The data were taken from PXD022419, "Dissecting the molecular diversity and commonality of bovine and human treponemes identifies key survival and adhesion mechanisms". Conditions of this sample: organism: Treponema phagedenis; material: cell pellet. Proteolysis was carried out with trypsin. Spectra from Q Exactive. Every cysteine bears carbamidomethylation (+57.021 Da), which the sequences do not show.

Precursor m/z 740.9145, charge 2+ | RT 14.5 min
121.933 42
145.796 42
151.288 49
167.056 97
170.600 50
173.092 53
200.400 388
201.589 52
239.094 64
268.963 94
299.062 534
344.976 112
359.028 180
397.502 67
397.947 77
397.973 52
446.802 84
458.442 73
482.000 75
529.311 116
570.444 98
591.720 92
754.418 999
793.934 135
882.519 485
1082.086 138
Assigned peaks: 529.311 y4 | 754.418 y6 +PQ | 882.519 y7 +K | 173.092 b2 +TA
Leading candidate: TAAQVQKPQPEKR 0.90
Error: -0.9 ppm
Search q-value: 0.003
Measured neutral mass: 1479.814 Da